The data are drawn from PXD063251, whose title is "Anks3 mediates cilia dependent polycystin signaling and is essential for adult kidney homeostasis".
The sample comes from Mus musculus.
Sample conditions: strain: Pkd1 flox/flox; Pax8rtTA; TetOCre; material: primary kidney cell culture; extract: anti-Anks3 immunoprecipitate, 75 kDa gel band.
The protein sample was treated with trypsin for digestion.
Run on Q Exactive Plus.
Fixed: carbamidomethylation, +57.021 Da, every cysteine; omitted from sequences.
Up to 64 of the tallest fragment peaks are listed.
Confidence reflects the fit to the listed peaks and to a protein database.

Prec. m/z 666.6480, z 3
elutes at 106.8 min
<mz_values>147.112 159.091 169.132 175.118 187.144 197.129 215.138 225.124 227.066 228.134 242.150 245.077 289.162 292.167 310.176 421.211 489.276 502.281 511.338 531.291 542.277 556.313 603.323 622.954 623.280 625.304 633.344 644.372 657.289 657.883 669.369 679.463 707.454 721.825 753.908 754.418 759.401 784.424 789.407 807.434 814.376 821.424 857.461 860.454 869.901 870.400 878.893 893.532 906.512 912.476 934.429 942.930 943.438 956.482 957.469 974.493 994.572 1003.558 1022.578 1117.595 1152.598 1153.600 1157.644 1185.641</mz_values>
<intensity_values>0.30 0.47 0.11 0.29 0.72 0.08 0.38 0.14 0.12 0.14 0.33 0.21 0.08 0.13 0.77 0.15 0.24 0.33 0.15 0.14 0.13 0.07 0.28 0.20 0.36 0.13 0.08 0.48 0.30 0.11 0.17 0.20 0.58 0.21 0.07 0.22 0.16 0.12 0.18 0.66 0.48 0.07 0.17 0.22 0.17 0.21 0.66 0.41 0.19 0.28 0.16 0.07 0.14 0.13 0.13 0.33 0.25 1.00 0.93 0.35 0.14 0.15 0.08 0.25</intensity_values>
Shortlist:
1. IQEGKEPEEFWNSLGGR, carrying a sodium ion in place of a proton (+21.982 Da) at an undetermined site [highly likely, 90%]
From protein: Scinderin (Scin, Q60604)
Organism: Mus musculus
Neutral mass: 1996.922 Da
Labelled peaks: {"175.118": "y1", "289.162": "y3", "489.276": "y5", "603.323": "y6", "789.407": "y7", "657.289": "y11^2", "721.825": "y12^2", "814.376": "y14^2", "878.893": "y15^2", "942.930": "y16^2", "242.150": "b2", "556.313": "b5", "869.901": "y15-18^2", "870.400": "y15-17^2", "934.429": "y16-17^2", "225.124": "b2-17", "228.134": "internal-LGG", "159.091": "imm(W)", "943.438": "y16^2 iso1"}